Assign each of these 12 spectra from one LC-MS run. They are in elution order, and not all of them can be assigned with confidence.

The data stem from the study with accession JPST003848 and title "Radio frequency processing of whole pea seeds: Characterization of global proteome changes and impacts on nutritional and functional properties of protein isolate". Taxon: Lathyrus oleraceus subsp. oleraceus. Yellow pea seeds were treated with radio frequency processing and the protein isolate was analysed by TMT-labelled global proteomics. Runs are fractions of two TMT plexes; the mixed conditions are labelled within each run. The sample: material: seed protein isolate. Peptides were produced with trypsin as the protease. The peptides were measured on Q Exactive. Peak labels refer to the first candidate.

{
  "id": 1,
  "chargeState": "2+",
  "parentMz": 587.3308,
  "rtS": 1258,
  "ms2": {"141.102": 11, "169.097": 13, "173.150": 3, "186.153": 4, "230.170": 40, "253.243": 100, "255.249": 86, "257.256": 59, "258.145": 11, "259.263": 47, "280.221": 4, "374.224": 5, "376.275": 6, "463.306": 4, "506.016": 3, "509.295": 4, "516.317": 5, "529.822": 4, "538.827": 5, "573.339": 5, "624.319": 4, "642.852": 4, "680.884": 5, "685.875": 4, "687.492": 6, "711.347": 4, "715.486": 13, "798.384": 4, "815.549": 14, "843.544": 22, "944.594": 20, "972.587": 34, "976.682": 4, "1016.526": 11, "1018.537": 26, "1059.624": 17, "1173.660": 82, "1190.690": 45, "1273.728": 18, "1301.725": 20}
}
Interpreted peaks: intact tag (230.170), b2 (374.224), y1 (376.275), y2 (463.306), a3 (509.295), b4 (624.319), b5 (711.347), b6 (798.384)
Best candidate: [TMT6plex]-GSYSSSK[TMT6plex]
How sure: probable
Bond coverage: 4 of 6
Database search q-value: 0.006
Source protein: Beta-galactosidase (KIW84_076119, A0A9D4VVH3)

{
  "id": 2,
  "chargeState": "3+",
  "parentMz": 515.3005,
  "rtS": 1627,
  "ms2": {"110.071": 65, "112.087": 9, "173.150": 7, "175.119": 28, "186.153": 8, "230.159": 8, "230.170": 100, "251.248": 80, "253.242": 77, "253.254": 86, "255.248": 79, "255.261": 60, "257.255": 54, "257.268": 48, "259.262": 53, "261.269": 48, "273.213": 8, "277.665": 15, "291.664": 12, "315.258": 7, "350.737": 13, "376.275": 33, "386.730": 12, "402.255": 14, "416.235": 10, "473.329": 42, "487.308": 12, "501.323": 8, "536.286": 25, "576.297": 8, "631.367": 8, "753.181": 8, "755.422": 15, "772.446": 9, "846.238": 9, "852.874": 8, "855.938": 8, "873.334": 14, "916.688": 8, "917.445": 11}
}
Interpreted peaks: imm(R-NH3) (112.087), intact tag (230.170), a1 (273.213), y1 (376.275), b5(2+) (386.730), b2 (402.255), y2 (473.329), b3 (501.323), b8(2+) (536.286), b9-NH3(2+) (576.297), b5-NH3 (755.422), b5 (772.446)
Best candidate: [TMT6plex]-ATVRDPSDPK[TMT6plex]
How sure: confident
Bond coverage: 5 of 9
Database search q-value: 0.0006

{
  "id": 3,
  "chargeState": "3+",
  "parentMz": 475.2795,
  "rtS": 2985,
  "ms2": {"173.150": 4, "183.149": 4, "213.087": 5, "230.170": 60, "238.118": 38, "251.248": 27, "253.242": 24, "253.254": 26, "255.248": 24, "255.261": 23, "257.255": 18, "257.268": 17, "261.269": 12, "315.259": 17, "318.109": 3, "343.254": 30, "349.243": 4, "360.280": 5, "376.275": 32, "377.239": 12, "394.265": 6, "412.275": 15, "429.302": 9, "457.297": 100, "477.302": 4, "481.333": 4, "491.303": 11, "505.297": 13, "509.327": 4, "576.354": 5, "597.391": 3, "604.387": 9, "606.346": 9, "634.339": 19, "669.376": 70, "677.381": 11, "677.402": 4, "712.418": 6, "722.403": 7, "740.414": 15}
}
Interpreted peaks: intact tag (230.170), a1 (349.243), y1 (376.275), b1 (377.239), a2 (477.302), b2 (505.297), y3 (576.354), a3 (606.346), b3 (634.339), y4 (677.402), precursor(2+) (712.418)
Best candidate: [TMT6plex]-FQELTAEK[TMT6plex]
How sure: probable
Bond coverage: 6 of 7
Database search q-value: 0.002

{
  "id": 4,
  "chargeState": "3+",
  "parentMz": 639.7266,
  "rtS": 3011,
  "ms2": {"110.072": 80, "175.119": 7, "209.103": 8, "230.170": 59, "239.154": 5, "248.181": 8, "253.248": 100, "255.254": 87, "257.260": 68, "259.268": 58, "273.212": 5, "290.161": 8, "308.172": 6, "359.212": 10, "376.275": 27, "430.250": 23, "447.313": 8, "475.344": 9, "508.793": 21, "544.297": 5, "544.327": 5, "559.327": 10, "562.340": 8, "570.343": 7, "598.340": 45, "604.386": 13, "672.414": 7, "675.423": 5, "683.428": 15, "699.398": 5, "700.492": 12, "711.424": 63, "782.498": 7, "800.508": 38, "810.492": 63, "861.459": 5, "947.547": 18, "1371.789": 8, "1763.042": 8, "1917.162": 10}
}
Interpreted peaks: intact tag (230.170), y1 (376.275), y2 (475.344), b5(2+) (508.793), b3 (544.297), y4 (675.423), b8 (1371.789), precursor (1917.162)
Best candidate: [TMT6plex]-QADK[TMT6plex]DIIEAVK[TMT6plex]
How sure: probable
Bond coverage: 6 of 10
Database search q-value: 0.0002
Source protein: isoleucine--tRNA ligase (KIW84_073892, A0A9D4VQP5)

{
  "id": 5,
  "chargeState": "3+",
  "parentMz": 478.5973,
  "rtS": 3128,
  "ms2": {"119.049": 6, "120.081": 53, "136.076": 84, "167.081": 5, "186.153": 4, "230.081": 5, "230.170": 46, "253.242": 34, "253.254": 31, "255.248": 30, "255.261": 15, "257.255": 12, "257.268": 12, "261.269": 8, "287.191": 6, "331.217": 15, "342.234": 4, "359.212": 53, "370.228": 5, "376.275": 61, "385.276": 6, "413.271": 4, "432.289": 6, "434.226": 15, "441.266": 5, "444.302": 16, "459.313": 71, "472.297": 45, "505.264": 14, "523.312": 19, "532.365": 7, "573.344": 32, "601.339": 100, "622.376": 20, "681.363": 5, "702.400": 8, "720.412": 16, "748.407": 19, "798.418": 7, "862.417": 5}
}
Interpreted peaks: imm(F) (120.081), imm(Y) (136.076), intact tag (230.170), a1 (331.217), b1 (359.212), y1 (376.275), a2 (444.302), y2-CH4SO (459.313), b2 (472.297), y2 (523.312), a3 (573.344), b3 (601.339), y3-CH4SO (622.376), a4 (720.412), b4 (748.407)
Best candidate: [TMT6plex]-ELEFYM[Oxidation]K[TMT6plex]
How sure: confident
Bond coverage: 6 of 6
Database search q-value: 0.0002
Source protein: 40S ribosomal protein S8 (KIW84_046117, A0A9D4XLY2)

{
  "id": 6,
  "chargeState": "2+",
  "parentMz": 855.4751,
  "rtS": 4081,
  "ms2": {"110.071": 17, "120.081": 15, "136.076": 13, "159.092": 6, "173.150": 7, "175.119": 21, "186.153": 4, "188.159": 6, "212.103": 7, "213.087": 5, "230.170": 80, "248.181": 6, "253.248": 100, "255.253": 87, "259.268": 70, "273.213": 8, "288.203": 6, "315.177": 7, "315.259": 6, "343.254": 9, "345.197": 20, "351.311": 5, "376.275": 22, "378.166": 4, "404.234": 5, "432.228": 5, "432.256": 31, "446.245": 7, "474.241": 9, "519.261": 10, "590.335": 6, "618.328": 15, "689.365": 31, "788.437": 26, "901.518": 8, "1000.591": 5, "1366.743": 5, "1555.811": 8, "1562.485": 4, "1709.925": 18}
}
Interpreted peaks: imm(Y) (136.076), y1 (175.119), intact tag (230.170), y3-H2O (315.177), b1 (345.197), int. VYD (378.166), a2 (404.234), b2 (432.228), y4 (432.256), b3 (519.261), a4 (590.335), b4 (618.328), b5 (689.365), b6 (788.437), b7 (901.518), b8 (1000.591), precursor (1709.925)
Best candidate: [TMT6plex]-DSSVAVIVYDVASR
How sure: probable
Bond coverage: 10 of 13
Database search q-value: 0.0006
Source protein: Ras- protein RABH1b (KIW84_042379, A0A9D5ATB4)

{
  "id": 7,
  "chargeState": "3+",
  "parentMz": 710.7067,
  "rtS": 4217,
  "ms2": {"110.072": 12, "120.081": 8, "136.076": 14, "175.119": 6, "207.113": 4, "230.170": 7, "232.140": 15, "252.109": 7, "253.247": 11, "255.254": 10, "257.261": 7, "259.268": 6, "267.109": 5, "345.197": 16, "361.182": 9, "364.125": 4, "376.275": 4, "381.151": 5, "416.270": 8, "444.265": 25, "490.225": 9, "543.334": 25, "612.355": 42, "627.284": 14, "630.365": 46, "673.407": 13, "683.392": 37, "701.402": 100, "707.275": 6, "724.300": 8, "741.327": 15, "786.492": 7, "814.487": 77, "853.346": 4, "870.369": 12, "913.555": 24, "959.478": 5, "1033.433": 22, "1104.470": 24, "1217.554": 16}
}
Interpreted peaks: imm(H) (110.072), imm(Y) (136.076), y1 (175.119), intact tag (230.170), y2 (232.140), int. NH (252.109), int. HE (267.109), b1 (345.197), y3 (361.182), int. ENH (381.151), a2 (416.270), b2 (444.265), y4 (490.225), b3 (543.334), b4-H2O (612.355), y5 (627.284), b4 (630.365), a5 (673.407), b5-H2O (683.392), b5 (701.402), y6-NH3 (724.300), y6 (741.327), a6 (786.492), b6 (814.487), y7-NH3 (853.346), y7 (870.369), b7 (913.555), y8 (1033.433), y9 (1104.470), y10 (1217.554)
Best candidate: [TMT6plex]-DVVSALVLAYENHEEGR
How sure: confident
Bond coverage: 16 of 16
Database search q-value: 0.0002
Source protein: NAD-dependent epimerase/dehydratase domain-containing protein (KIW84_076980, A0A9D4VZ76)

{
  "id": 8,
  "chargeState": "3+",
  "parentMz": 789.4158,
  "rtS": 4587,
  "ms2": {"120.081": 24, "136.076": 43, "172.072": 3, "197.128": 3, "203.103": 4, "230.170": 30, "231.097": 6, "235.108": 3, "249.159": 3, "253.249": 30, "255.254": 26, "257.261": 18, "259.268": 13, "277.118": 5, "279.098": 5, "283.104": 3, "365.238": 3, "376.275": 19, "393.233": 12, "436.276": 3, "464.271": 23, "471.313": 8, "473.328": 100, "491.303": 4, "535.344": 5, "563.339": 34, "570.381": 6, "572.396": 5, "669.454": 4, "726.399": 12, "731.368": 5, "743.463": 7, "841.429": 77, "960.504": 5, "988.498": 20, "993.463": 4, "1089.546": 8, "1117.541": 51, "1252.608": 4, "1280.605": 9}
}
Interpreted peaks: imm(F) (120.081), imm(Y) (136.076), int. GN (172.072), int. VP (197.128), int. TE-CO (203.103), intact tag (230.170), int. TE (231.097), int. FE (277.118), int. YD (279.098), a1 (365.238), y1 (376.275), b1 (393.233), a2 (436.276), b2 (464.271), y2 (473.328), a3 (535.344), b3 (563.339), y3 (572.396), b4 (726.399), y5 (743.463), b5 (841.429), a6 (960.504), b6 (988.498), a7 (1089.546), b7 (1117.541), a8 (1252.608), b8 (1280.605)
Best candidate: [TMT6plex]-YAVYDFEYLTEGNVPK[TMT6plex]
How sure: confident
Bond coverage: 12 of 15
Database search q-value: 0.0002
Source protein: Actin-depolymerizing factor 2 (KIW84_014675, A0A9D5BNR1)

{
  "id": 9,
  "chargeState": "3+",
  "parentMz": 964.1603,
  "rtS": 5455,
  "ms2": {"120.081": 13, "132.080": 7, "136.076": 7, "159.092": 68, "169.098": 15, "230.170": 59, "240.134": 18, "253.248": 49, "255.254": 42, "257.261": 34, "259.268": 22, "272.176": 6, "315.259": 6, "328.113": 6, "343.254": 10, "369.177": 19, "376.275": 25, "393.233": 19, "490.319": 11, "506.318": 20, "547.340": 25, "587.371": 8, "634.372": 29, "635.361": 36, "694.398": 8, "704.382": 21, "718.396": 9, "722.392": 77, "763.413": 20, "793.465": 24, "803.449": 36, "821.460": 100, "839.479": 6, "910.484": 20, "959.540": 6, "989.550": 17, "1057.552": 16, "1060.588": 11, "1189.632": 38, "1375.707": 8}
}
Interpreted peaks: imm(F) (120.081), imm(Y) (136.076), imm(W) (159.092), int. PA (169.098), intact tag (230.170), int. PAA (240.134), int. PAAE (369.177), y1 (376.275), b1 (393.233), y2 (490.319), b2 (506.318), y3 (547.340), y4 (634.372), b3 (635.361), a4 (694.398), b4-H2O (704.382), b4 (722.392), y5 (763.413), a5 (793.465), b5-H2O (803.449), b5 (821.460), y6 (910.484), b7 (989.550), y7 (1057.552), b8 (1060.588), b9 (1189.632), b10 (1375.707)
Best candidate: [TMT6plex]-YIESVPAAEWLDTEFFESGNK[TMT6plex]
How sure: confident
Bond coverage: 16 of 20
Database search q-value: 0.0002
Source protein: (S)-hydroxynitrile lyase (KIW84_042723, A0A9D4XFZ5)

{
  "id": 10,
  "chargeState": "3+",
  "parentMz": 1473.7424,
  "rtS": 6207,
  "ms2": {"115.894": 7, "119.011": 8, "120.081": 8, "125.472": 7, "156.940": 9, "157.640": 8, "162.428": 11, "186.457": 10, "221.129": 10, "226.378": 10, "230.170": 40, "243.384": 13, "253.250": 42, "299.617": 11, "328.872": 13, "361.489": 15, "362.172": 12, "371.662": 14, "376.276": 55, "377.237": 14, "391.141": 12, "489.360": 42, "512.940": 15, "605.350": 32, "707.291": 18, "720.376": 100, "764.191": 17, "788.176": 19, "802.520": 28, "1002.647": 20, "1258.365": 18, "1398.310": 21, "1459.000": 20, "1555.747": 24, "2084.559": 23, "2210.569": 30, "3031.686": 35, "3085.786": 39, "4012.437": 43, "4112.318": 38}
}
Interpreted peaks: imm(F) (120.081), intact tag (230.170), int. TPY (362.172), y1 (376.276), b1 (377.237), y2 (489.360), b3 (605.350), b4 (720.376), y5 (802.520), y7 (1002.647)
Best candidate: [TMT6plex]-FLDDPDDSNIQAVTSGDTPYTSAATFEELSLSAELLK[TMT6plex]
How sure: possible

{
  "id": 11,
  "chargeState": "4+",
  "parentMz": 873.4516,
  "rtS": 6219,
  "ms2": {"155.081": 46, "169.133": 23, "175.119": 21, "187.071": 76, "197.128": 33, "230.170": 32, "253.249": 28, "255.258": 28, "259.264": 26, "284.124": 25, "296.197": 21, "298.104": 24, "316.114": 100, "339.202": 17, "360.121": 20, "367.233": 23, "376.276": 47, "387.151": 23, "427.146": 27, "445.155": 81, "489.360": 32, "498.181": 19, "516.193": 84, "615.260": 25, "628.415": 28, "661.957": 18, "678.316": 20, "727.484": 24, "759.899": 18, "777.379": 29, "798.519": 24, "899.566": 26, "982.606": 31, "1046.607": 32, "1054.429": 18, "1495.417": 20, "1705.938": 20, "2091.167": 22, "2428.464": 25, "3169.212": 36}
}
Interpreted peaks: int. PG (155.081), int. PV-CO (169.133), y1 (175.119), b2 (187.071), int. PV (197.128), int. PGE (284.124), int. PVV (296.197), b3-H2O (298.104), b3 (316.114), int. VAAP (339.202), int. PM[Oxidation]D (360.121), int. PVVA (367.233), int. GEEA (387.151), b4-H2O (427.146), b4 (445.155), b5-H2O (498.181), b5 (516.193), b6 (615.260), y5 (628.415), y6 (727.484), y13(2+) (759.899), y7 (798.519), y8 (899.566), y9-CH4SO (982.606), y9 (1046.607)
Best candidate: [Acetyl]-SGEEAVVAAEPVVAAPGIPGEPM[Oxidation]DIM[Oxidation]TAVQLVLR
How sure: probable
Bond coverage: 12 of 33
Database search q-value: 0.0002
Source protein: 40S ribosomal protein S12 (KIW84_071255, A0A9D4VIJ7)

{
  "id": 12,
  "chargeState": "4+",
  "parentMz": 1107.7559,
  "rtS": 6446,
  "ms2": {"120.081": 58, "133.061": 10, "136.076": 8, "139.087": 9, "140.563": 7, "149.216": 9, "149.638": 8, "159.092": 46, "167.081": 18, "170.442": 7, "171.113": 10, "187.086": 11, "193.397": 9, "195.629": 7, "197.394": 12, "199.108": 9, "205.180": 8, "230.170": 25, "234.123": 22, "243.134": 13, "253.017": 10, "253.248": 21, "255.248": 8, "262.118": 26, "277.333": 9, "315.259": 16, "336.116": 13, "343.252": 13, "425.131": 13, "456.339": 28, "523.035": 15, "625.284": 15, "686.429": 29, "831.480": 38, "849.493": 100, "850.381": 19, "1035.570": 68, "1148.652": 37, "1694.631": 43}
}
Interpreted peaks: imm(F) (120.081), y1 (133.061), imm(Y) (136.076), imm(W) (159.092), int. PT-CO (171.113), int. PT (199.108), intact tag (230.170), int. LE (243.134), y2-H2O (262.118), a1 (315.259), b1 (343.252), b2 (456.339), b4 (686.429), b5-H2O (831.480), b5 (849.493), b6 (1035.570), b7 (1148.652)
Best candidate: [TMT6plex]-ILETYWLEEDDETM[Oxidation]PTGEGFNFGGSEVPSVPTGGFNFN
How sure: possible